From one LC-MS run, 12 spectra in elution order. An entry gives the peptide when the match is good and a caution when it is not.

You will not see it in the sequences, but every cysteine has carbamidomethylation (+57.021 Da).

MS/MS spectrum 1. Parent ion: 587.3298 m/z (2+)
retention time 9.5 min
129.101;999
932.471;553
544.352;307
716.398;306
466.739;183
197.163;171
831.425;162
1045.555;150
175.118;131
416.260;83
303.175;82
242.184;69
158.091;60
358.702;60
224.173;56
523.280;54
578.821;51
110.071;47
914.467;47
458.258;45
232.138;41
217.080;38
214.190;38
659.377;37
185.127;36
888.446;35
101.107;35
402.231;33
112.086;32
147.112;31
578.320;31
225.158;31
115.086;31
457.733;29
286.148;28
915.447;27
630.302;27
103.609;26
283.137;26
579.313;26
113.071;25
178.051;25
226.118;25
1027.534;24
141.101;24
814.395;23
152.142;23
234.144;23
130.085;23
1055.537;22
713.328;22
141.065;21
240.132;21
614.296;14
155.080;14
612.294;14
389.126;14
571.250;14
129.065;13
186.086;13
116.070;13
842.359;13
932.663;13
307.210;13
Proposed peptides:
1. KITDGDKLAGR (prob. 0.99)
Modified residues: none
Elemental formula: C49H88N16O17
Theoretical neutral mass: 1172.6513 Da
Precursor error: -5.4 ppm
Protein match: DNA-directed RNA polymerase subunit beta (rpoB, Q9L0L0)
Taxon: Streptomyces coelicolor
What each peak is: [(175.118, "y1"), (232.138, "y2"), (303.175, "y3"), (416.260, "y4"), (544.352, "y5"), (659.377, "y6"), (716.398, "y7"), (358.702, "y7++"), (831.425, "y8"), (932.471, "y9"), (466.739, "y9++"), (1045.555, "y10"), (523.280, "y10++"), (242.184, "b2"), (458.258, "b4"), (630.302, "b6"), (158.091, "y1-NH3"), (286.148, "y3-NH3"), (814.395, "y8-NH3"), (914.467, "y9-H2O"), (915.447, "y9-NH3"), (457.733, "y9-H2O++"), (224.173, "b2-H2O"), (225.158, "b2-NH3"), (612.294, "b6-H2O"), (101.107, "a1"), (214.190, "a2"), (578.320, "precursor-H2O++"), (129.065, "internal AG"), (185.127, "internal LA"), (217.080, "internal TD"), (389.126, "internal TDGD"), (112.086, "R-NH3 immonium")]

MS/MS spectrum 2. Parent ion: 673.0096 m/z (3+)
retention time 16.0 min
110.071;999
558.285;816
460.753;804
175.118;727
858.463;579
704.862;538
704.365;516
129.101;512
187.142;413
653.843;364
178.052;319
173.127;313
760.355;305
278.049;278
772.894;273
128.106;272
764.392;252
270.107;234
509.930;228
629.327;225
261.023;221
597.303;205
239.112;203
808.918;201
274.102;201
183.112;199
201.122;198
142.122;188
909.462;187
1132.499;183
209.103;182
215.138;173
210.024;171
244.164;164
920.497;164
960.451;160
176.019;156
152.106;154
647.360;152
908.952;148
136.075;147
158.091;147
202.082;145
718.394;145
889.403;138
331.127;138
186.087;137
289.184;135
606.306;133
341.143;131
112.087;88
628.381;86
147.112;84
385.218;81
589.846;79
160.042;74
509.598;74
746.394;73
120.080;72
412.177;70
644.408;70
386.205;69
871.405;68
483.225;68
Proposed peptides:
1. VTSNAHTLTGDGQAAVYRR (prob. 0.90)
Modified residues: none
Elemental formula: C84H137N29O29
Theoretical neutral mass: 2016.0137 Da
Precursor error: -3.3 ppm
Protein match: Succinate dehydrogenase flavoprotein subunit (dhsA, Q9KZ90)
Taxon: Streptomyces coelicolor
What each peak is: [(175.118, "y1"), (920.497, "y8"), (460.753, "y8++"), (597.303, "y11++"), (653.843, "y12++"), (704.365, "y13++"), (772.894, "y14++"), (908.952, "y17++"), (606.306, "y17+++"), (201.122, "b2"), (158.091, "y1-NH3"), (647.360, "y5-NH3"), (718.394, "y6-NH3"), (183.112, "b2-H2O"), (173.127, "a2"), (274.102, "internal TGD"), (110.071, "H immonium"), (112.087, "R-NH3 immonium"), (136.075, "Y immonium"), (704.862, "y13++ 13C"), (909.462, "y17++ 13C")]

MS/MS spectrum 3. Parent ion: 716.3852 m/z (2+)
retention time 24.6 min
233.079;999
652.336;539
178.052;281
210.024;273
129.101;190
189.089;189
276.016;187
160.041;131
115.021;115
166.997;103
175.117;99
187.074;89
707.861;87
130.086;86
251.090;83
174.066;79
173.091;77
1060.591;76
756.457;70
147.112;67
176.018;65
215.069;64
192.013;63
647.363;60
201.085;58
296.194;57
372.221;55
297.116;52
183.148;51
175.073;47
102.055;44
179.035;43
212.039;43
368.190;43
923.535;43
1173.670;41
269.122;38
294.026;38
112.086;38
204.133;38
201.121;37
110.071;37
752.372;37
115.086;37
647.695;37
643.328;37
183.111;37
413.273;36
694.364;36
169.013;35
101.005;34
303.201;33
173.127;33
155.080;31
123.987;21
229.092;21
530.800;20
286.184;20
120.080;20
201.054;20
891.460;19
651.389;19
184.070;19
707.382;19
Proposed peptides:
1. (pyro)-QGAGVRETFTVRK (prob. 0.60)
What each peak is: [(147.112, "y1"), (297.116, "b4"), (643.328, "b12++"), (129.101, "y1-H2O"), (130.086, "y1-NH3"), (286.184, "y2-NH3"), (269.122, "a4"), (707.382, "precursor-H2O++"), (707.861, "precursor-NH3++"), (102.055, "E immonium"), (112.086, "R-NH3 immonium"), (120.080, "F immonium")]

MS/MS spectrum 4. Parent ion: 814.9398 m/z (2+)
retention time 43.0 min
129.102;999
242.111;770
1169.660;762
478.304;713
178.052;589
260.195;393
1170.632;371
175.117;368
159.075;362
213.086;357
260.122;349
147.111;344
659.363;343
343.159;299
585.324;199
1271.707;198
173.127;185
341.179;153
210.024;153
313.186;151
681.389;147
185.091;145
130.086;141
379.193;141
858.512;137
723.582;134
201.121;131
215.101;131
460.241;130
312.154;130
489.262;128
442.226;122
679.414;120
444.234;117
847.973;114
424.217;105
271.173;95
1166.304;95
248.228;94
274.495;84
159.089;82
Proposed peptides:
1. TGTVTPDVAKAVNDIK (prob. 0.99)
Modified residues: none
Elemental formula: C70H121N19O25
Theoretical neutral mass: 1627.8781 Da
Precursor error: -8.0 ppm
Protein match: Large ribosomal subunit protein uL1 (rplA, P48950)
Taxon: Streptomyces coelicolor
What each peak is: [(147.111, "y1"), (260.195, "y2"), (489.262, "y4"), (659.363, "y6"), (1169.660, "y11"), (585.324, "y11++"), (159.075, "b2"), (260.122, "b3"), (460.241, "b5"), (129.102, "y1-H2O"), (130.086, "y1-NH3"), (242.111, "b3-H2O"), (341.179, "b4-H2O"), (442.226, "b5-H2O"), (173.127, "internal TV-CO"), (185.091, "internal PD-CO"), (201.121, "internal TV"), (213.086, "internal PD"), (215.101, "internal DV"), (271.173, "internal AKA"), (312.154, "internal PDV"), (343.159, "internal NDI")]

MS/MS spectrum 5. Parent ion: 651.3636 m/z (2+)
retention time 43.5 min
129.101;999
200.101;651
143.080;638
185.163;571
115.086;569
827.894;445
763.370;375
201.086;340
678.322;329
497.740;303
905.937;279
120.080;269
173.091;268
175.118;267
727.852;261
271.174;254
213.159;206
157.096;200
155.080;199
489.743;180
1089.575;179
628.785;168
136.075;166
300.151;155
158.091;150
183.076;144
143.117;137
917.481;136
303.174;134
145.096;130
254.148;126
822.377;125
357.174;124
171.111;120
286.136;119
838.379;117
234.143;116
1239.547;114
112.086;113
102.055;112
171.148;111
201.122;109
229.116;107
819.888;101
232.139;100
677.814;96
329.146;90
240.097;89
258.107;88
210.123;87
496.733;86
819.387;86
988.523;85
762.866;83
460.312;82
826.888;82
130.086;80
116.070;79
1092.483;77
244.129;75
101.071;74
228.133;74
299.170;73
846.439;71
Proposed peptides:
1. IVTAAEQELLSK (prob. 0.90)
Modified residues: none
Elemental formula: C57H100N14O20
Theoretical neutral mass: 1300.7238 Da
Precursor error: -8.6 ppm
Protein match: Pyruvate kinase (pyk2, Q9L299)
Taxon: Streptomyces coelicolor
What each peak is: [(234.143, "y2"), (460.312, "y4"), (846.439, "y7"), (917.481, "y8"), (988.523, "y9"), (1089.575, "y10"), (213.159, "b2"), (129.101, "y1-H2O"), (130.086, "y1-NH3"), (185.163, "a2"), (101.071, "Q immonium"), (102.055, "E immonium")]

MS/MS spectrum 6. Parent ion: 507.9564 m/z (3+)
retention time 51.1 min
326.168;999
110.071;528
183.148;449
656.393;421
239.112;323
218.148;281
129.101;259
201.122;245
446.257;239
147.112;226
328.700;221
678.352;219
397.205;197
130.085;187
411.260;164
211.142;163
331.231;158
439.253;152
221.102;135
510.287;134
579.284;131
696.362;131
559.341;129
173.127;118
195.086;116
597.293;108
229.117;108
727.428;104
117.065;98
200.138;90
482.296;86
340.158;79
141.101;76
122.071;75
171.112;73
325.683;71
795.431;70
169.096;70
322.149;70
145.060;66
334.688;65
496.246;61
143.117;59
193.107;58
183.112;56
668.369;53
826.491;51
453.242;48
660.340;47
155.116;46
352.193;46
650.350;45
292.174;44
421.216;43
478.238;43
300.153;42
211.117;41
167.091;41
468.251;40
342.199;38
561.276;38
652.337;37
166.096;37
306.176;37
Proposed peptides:
1. GSLTHTVVAPIDIAK (prob. 0.99)
Modified residues: none
Elemental formula: C68H116N18O21
Theoretical neutral mass: 1520.8562 Da
Precursor error: -5.8 ppm
Protein match: Large ribosomal subunit protein uL6 (rplF, P46786)
Taxon: Streptomyces coelicolor
What each peak is: [(147.112, "y1"), (218.148, "y2"), (331.231, "y3"), (446.257, "y4"), (559.341, "y5"), (656.393, "y6"), (328.700, "y6++"), (727.428, "y7"), (826.491, "y8"), (145.060, "b2"), (496.246, "b5"), (597.293, "b6"), (696.362, "b7"), (795.431, "b8"), (129.101, "y1-H2O"), (130.085, "y1-NH3"), (200.138, "y2-H2O"), (201.122, "y2-NH3"), (478.238, "b5-H2O"), (579.284, "b6-H2O"), (678.352, "b7-H2O"), (117.065, "a2"), (468.251, "a5"), (668.369, "a7"), (141.101, "internal AP-CO"), (143.117, "internal VA-CO"), (169.096, "internal AP"), (171.112, "internal VA"), (183.148, "internal PI-CO"), (211.117, "internal TH-CO"), (211.142, "internal PI"), (221.102, "internal TH-H2O"), (229.117, "internal ID"), (239.112, "internal TH"), (300.153, "internal DIA"), (322.149, "internal THT-H2O"), (326.168, "internal PID"), (340.158, "internal THT"), (342.199, "internal IDI"), (352.193, "internal LTH"), (397.205, "internal APID"), (439.253, "internal PIDI"), (453.242, "internal LTHT"), (510.287, "internal PIDIA"), (110.071, "H immonium")]

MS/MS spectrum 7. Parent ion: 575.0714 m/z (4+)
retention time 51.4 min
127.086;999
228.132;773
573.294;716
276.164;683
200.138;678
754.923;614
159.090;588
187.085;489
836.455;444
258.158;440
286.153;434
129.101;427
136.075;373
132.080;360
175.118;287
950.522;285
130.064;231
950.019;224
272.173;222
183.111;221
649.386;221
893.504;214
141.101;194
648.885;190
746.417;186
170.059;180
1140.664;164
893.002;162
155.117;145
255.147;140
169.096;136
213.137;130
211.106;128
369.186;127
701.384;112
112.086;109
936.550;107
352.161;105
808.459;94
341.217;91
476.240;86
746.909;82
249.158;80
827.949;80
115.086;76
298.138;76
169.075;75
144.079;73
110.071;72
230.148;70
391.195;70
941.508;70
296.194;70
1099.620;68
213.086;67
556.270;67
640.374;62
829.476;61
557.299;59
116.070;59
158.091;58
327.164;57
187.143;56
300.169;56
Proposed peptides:
1. VWINIYPDRPLTKKPAETR (prob. 0.99)
Modified residues: none
Elemental formula: C106H169N29O28
Theoretical neutral mass: 2296.2692 Da
Precursor error: -5.5 ppm
Protein match: Large ribosomal subunit protein uL16 (rplP, Q9L0D3)
Taxon: Streptomyces coelicolor
What each peak is: [(175.118, "y1"), (276.164, "y2"), (476.240, "y4"), (573.294, "y5"), (701.384, "y6"), (829.476, "y7"), (1140.664, "y10"), (648.885, "y11++"), (754.923, "y13++"), (836.455, "y14++"), (893.002, "y15++"), (950.019, "y16++"), (286.153, "b2"), (158.091, "y1-NH3"), (556.270, "y5-NH3"), (640.374, "y11-NH3++"), (746.417, "y13-NH3++"), (827.949, "y14-NH3++"), (941.508, "y16-NH3++"), (258.158, "a2"), (141.101, "internal PA-CO"), (169.096, "internal PA"), (200.138, "internal IN-CO"), (213.086, "internal PD"), (228.132, "internal IN"), (230.148, "internal TK"), (272.173, "internal WI-CO"), (298.138, "internal PAE"), (300.169, "internal WI"), (341.217, "internal INI"), (369.186, "internal PDR"), (391.195, "internal NIY"), (112.086, "R-NH3 immonium"), (136.075, "Y immonium"), (159.090, "W immonium"), (649.386, "y11++ 13C"), (893.504, "y15++ 13C"), (950.522, "y16++ 13C")]

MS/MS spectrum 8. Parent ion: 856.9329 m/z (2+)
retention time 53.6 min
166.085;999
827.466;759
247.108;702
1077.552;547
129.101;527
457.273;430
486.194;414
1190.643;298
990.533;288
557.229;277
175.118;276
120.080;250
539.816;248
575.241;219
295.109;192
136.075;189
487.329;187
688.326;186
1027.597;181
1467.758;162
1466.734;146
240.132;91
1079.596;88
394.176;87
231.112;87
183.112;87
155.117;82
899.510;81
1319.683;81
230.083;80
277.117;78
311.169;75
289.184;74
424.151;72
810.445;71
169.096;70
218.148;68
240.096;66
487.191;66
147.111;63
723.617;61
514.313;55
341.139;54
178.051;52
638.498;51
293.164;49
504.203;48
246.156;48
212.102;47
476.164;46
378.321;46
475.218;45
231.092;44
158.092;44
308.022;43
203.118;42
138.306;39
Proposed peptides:
1. VM(ox)FELSYPNEKIAR (prob. 0.99)
Modified residues: oxidation on M2
Elemental formula: C77H121N19O23S
Theoretical neutral mass: 1711.8603 Da
Precursor error: -5.3 ppm
Protein match: Large ribosomal subunit protein uL16 (rplP, Q9L0D3)
Taxon: Streptomyces coelicolor
What each peak is: [(175.118, "y1"), (246.156, "y2"), (487.329, "y4"), (827.466, "y7"), (990.533, "y8"), (1077.552, "y9"), (1190.643, "y10"), (1319.683, "y11"), (1466.734, "y12"), (247.108, "b2"), (394.176, "b3"), (158.092, "y1-NH3"), (810.445, "y7-NH3"), (183.112, "b2-CH4SO"), (424.151, "internal M(ox)FE"), (504.203, "internal YPNE"), (120.080, "F immonium"), (136.075, "Y immonium")]

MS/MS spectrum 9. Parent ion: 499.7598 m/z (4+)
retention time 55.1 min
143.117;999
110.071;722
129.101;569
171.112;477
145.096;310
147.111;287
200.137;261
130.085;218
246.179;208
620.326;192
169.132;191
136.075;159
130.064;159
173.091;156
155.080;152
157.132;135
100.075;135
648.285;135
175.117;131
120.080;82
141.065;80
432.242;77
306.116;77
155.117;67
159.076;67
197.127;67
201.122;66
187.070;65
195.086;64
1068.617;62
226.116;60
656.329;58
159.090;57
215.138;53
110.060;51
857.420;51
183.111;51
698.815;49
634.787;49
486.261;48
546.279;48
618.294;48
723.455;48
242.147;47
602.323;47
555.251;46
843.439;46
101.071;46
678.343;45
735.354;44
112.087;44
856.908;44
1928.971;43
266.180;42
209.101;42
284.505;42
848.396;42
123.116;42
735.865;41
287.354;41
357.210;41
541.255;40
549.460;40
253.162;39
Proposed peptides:
1. IGLATADDIRQWSHGEVK (prob. 0.90)
Modified residues: none
Elemental formula: C87H138N26O28
Theoretical neutral mass: 1995.0174 Da
Precursor error: -3.6 ppm
Protein match: DNA-directed RNA polymerase subunit beta' (rpoC, Q8CJT1)
Taxon: Streptomyces coelicolor
What each peak is: [(147.111, "y1"), (246.179, "y2"), (432.242, "y4"), (656.329, "y6"), (620.326, "y10++"), (735.354, "y12++"), (856.908, "y15++"), (171.112, "b2"), (129.101, "y1-H2O"), (130.085, "y1-NH3"), (357.210, "y3-H2O"), (848.396, "y15-NH3++"), (266.180, "b3-H2O"), (143.117, "a2"), (145.096, "internal AT-CO"), (155.080, "internal AT-H2O"), (159.076, "internal AD-CO"), (173.091, "internal AT"), (187.070, "internal AD"), (195.086, "internal HG"), (242.147, "internal GLA"), (101.071, "Q immonium"), (110.071, "H immonium"), (112.087, "R-NH3 immonium"), (159.090, "W immonium")]

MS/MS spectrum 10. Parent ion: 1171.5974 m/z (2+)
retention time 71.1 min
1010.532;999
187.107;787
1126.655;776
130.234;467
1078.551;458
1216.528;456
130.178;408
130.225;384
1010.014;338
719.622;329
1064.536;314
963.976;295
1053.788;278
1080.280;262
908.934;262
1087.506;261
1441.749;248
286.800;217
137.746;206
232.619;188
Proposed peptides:
1. AAGLRSESEGEEPERFVVVLPA (prob. 0.60)
What each peak is: [(187.107, "y2"), (1126.655, "y10"), (1441.749, "y13"), (1087.506, "b11"), (1216.528, "b12"), (1078.551, "b20++"), (963.976, "b18-NH3++")]

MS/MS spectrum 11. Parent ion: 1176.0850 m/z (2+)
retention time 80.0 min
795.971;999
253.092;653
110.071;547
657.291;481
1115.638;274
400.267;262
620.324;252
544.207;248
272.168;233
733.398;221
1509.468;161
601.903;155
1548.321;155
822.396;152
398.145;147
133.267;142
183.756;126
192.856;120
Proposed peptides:
1. HDYQILDTYEAGLVLSGTEVK (prob. 0.90)
Modified residues: none
Elemental formula: C105H163N25O36
Theoretical neutral mass: 2350.1693 Da
Precursor error: -5.9 ppm
Protein match: SsrA-binding protein (smpB, Q9L1S9)
Taxon: Streptomyces coelicolor
What each peak is: [(620.324, "y6"), (733.398, "y7"), (253.092, "b2"), (544.207, "b4"), (657.291, "b5"), (398.145, "b3-H2O"), (110.071, "H immonium")]

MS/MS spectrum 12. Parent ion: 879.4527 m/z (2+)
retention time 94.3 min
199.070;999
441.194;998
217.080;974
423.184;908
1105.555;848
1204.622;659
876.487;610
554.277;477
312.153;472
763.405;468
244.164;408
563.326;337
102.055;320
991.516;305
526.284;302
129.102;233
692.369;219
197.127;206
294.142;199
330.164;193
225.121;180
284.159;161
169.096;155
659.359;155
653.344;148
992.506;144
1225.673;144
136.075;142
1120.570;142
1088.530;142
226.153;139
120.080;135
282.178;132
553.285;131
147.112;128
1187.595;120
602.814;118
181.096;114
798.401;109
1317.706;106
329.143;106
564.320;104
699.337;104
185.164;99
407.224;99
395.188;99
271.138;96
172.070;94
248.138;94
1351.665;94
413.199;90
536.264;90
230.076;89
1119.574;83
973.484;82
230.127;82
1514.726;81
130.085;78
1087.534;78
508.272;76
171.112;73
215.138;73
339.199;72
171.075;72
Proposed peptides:
1. (pyro)-QLSEIVNDLAERYPK (prob. 0.99)
Modified residues: cyclisation to pyroglutamate on the N-terminus
Elemental formula: C78H124N20O26
Theoretical neutral mass: 1756.8996 Da
Precursor error: -5.0 ppm
Protein match: DNA-directed RNA polymerase subunit beta' (rpoC, Q8CJT1)
Taxon: Streptomyces coelicolor
What each peak is: [(147.112, "y1"), (244.164, "y2"), (407.224, "y3"), (563.326, "y4"), (692.369, "y5"), (763.405, "y6"), (876.487, "y7"), (991.516, "y8"), (1105.555, "y9"), (553.285, "y9++"), (1204.622, "y10"), (602.814, "y10++"), (1317.706, "y11"), (659.359, "y11++"), (225.121, "b2"), (312.153, "b3"), (441.194, "b4"), (554.277, "b5"), (653.344, "b6"), (1351.665, "b12"), (1514.726, "b13"), (129.102, "y1-H2O"), (130.085, "y1-NH3"), (226.153, "y2-H2O"), (1087.534, "y9-H2O"), (1088.530, "y9-NH3"), (1187.595, "y10-NH3"), (294.142, "b3-H2O"), (423.184, "b4-H2O"), (536.264, "b5-H2O"), (197.127, "a2"), (284.159, "a3"), (413.199, "a4"), (526.284, "a5"), (199.070, "internal SE-H2O"), (217.080, "internal SE"), (230.076, "internal ND"), (329.143, "internal VND"), (330.164, "internal LSE"), (102.055, "E immonium"), (136.075, "Y immonium")]

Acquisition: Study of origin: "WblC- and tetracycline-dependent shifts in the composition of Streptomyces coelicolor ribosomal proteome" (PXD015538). Taxonomy: Streptomyces coelicolor A3(2). The study tests whether the antibiotic-responsive transcription factor WblC (WhiB7) changes the protein composition of ribosomes during tetracycline stress in Streptomyces coelicolor. 70S ribosome fractions from untreated wild type, tetracycline-treated wild type and tetracycline-treated ΔwblC cells were compared by label-free quantitative proteomics. The sample: strain: A3(2); material: 70S ribosome fraction; genotype: wild type; treatment: untreated. The digestion used trypsin. The instrument was Q Exactive, and the fragmentation method was HCD.